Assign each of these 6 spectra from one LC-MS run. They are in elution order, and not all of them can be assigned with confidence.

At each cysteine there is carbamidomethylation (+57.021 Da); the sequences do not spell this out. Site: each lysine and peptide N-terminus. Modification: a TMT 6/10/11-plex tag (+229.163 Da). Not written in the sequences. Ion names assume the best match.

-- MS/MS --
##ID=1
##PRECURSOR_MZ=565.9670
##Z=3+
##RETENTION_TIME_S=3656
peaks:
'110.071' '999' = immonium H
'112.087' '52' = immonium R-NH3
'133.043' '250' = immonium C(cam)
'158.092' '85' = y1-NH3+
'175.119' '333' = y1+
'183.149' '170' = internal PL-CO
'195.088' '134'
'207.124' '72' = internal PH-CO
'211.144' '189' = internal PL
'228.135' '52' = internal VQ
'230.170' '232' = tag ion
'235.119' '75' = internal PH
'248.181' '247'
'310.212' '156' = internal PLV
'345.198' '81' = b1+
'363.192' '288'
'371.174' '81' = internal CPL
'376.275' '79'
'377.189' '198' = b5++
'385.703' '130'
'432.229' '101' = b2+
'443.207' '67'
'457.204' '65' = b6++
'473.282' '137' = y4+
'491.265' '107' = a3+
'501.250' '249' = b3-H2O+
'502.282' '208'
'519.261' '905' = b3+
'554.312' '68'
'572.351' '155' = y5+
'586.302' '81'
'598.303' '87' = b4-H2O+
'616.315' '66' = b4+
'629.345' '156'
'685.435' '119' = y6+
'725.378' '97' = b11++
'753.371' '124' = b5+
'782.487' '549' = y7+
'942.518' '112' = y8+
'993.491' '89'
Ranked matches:
* DSSPHCPLVVQAR with an M+1 precursor | 0.99
Source protein: ADAMTS-like protein 4 (Adamtsl4, Q80T21) | Position in protein: 997-1009 | Protein's organism: Mus musculus

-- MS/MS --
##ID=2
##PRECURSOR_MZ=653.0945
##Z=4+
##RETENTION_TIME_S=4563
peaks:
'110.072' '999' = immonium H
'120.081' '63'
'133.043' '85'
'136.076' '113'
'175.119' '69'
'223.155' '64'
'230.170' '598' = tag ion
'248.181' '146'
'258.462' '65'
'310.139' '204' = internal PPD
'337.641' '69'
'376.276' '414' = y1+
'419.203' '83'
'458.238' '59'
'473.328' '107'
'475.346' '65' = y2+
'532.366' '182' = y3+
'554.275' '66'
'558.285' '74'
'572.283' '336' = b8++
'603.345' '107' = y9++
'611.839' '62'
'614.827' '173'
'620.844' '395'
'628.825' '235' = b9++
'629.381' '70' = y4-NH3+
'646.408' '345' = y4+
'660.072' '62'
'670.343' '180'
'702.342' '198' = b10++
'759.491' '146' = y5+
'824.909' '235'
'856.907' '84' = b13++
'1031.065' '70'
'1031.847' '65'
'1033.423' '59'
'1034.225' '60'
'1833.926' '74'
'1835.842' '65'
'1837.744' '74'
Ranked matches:
* AANREENEIM[+15.9949]PPDHLNGVK with an M+1 precursor | 0.99
Source protein: 45 kDa calcium-binding protein (Sdf4, Q61112) | Position in protein: 47-65 | Protein's organism: Mus musculus

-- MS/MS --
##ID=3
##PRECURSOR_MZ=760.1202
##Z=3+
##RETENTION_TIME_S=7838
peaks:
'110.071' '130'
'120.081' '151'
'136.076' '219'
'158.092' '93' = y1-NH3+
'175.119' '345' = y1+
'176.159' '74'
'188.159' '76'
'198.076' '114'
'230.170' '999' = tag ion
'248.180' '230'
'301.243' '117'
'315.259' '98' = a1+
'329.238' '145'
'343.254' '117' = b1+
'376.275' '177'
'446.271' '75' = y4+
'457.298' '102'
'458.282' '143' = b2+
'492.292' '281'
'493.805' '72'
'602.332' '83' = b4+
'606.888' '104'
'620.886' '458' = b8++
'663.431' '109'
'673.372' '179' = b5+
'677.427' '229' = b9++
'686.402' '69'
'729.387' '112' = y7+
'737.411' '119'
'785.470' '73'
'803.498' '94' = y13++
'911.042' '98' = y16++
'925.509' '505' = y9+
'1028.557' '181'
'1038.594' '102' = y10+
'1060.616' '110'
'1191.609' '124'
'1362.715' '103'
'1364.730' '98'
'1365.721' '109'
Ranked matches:
* LDSGAPIKIPVGPETLGR | 0.99
Source protein: ATP synthase F(1) complex catalytic subunit beta, mitochondrial (Atp5f1b, P56480) | Position in protein: 126-143 | Protein's organism: Mus musculus

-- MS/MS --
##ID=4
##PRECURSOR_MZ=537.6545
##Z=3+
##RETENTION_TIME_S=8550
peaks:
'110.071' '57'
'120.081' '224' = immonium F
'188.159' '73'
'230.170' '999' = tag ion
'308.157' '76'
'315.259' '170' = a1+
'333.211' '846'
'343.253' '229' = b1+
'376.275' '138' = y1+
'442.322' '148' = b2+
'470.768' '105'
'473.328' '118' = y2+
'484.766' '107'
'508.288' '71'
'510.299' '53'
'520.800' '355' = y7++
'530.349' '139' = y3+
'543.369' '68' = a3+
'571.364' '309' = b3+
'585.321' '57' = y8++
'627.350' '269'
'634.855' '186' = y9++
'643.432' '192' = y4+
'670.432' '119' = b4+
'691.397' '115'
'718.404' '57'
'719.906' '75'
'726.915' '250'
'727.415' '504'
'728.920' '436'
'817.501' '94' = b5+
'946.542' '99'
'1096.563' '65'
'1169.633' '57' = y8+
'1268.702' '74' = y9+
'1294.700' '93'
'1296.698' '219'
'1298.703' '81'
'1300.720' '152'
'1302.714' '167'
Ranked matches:
* IVEVFEIGPK + a sodium ion in place of a proton (+21.982 Da) (site open) | 0.90
Source protein: Collagen alpha-1(XII) chain (Col12a1, Q60847) | Position in protein: 1225-1234 | Protein's organism: Mus musculus

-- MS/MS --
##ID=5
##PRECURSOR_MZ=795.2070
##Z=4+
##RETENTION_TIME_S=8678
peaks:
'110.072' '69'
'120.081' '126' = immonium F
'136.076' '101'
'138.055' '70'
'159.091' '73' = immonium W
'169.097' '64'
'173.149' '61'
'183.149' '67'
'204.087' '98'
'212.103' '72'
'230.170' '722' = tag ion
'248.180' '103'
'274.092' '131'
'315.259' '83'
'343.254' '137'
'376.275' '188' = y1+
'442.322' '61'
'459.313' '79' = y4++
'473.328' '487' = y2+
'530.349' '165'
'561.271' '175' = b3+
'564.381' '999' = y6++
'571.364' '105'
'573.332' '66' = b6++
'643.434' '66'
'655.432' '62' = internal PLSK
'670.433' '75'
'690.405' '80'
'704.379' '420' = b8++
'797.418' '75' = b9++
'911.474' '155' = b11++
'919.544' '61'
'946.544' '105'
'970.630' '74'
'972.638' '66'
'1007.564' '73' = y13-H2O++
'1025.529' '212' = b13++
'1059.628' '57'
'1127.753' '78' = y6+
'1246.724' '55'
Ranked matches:
* SEDINKFDWLDLDPLSKPK with an M+1 precursor | 0.99
Source protein: Phosphatidylinositol 4-phosphate 3-kinase C2 domain-containing subunit alpha (Pik3c2a, Q61194) | Position in protein: 264-282 | Protein's organism: Mus musculus

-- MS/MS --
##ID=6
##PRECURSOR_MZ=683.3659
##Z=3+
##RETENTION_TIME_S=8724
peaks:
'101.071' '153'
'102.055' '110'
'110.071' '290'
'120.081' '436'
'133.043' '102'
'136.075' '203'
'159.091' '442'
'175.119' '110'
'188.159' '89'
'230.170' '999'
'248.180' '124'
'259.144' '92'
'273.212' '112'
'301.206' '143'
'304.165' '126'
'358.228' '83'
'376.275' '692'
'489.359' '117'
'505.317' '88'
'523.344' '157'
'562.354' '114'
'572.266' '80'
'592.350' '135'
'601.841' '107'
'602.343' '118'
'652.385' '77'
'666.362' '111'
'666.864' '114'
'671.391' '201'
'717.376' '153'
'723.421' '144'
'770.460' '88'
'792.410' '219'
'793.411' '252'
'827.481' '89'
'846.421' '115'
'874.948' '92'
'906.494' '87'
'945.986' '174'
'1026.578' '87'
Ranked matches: no reliable match

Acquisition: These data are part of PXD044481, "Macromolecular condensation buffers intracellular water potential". Species sampled: Mus musculus. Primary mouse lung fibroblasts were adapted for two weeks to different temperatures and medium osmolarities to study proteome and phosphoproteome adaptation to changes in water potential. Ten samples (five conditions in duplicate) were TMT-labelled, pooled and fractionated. Lysis in urea, Lys-C/trypsin digestion, TMT10plex labelling, pooled, basic pH reverse-phase fractionation into 18 fractions, nanoLC-MS/MS on Q Exactive Plus, data-dependent acquisition. Recorded for this sample: material: primary lung fibroblasts; tmt channels: control, hypoosmotic, hyperosmotic, low temperature, high temperature (duplicates) mixed in one run. Protease used: trypsin. Method used for fragmentation: HCD.